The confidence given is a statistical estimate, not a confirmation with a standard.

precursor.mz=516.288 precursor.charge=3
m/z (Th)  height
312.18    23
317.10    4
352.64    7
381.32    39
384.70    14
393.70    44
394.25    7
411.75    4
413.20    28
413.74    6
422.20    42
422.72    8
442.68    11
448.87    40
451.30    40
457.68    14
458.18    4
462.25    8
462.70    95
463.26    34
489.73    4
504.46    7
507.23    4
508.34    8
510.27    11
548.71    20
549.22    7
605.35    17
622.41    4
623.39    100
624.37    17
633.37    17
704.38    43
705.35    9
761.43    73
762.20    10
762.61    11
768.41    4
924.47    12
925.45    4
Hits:
1) [+304.2071]-AWAAGYDGK[+304.2071] (99%)
Modified residues: a TMTpro tag on the N-terminus and a TMTpro tag on K9 | Theoretical neutral mass: 1545.8437 Da | Cleavages seen: 6 of 8 | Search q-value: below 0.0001 | Measured neutral mass: 1545.842 Da | Order not fixed by the main ion series: A1-A3
Interpreted peaks: y3^2+ at 312.18 | b4^2+ at 352.64 | b5^2+ at 381.32 | y4-H2O^2+ at 384.70 | y4^2+ at 393.70 | y5-H2O^2+ at 413.20 | y5^2+ at 422.20 | y1 at 451.30 | y6^2+ at 457.68 | b6^2+ at 462.70 | y2 at 508.34 | prec-H2O^3+ at 510.27 | b8^2+ at 548.71 | a3 or y3-H2O at 605.35 | y3 at 623.39 | y3 M+1 at 624.37 | b3 at 633.37 | b4 at 704.38 | b4 M+1 at 705.35 | b5 at 761.43 | y4-H2O at 768.41 | b6 at 924.47 | b6 M+1 at 925.45

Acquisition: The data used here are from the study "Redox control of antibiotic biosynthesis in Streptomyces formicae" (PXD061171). Organism: Streptomyces formicae. Digestion was done with trypsin. The instrument was Orbitrap Eclipse, and the fragmentation method was CID. MS2 resolution: low (0.5 m/z tolerance).